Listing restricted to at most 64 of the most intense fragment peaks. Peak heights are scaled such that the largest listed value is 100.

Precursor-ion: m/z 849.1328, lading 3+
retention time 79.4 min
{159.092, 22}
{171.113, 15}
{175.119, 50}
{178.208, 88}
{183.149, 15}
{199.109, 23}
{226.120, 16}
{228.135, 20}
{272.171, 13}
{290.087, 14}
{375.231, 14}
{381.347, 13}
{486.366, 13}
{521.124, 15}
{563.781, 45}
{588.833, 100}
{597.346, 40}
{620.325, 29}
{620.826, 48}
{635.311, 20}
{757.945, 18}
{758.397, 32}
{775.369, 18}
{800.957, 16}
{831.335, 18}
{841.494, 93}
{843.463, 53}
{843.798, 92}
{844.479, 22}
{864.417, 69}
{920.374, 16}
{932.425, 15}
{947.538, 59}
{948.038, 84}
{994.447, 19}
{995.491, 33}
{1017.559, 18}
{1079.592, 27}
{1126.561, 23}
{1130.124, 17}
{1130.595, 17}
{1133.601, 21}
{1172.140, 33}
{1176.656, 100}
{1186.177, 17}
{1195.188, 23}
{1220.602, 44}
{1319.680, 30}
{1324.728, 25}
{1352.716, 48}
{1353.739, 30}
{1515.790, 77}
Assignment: GVAMHRPDVYLLPPAREQLNLR (90%)
Elemental formula: C113H185N35O30S
Monoisotopic mass: 2544.3747 Da
Precursor error: +0.7 ppm
Backbone bonds with an ion: 7 of 21
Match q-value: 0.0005
Measured neutral mass: 2544.377 Da
Order not shown by the fragments: G1-A3, M4-R6, P7-D8, V9-Y10, P13-L21
Fragment annotation:
171.113  internal VA
175.119  y1
228.135  b3
563.781  b10^2+
588.833  y10-17^2+
597.346  y10^2+
620.325  b11^2+
635.311  b6-17
841.494  y14^2+
843.463  p-17^3+
843.798  p-17^3+ 13C
864.417  b8
947.538  y16^2+
948.038  y16^2+ 13C
1079.592  y9-17
1126.561  b10
1176.656  y10-17
1324.728  a12
1352.716  b12

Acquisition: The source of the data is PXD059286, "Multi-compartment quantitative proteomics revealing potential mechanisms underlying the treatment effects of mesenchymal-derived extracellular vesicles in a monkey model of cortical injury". This sample is of Macaca mulatta origin. Sample details: material: depleted plasma; health: cortical injury of primary motor cortex; time: 14 days after injury (before second infusion). Proteolytic enzyme: trypsin. MS/MS on Orbitrap Fusion Lumos, fragmentation by HCD.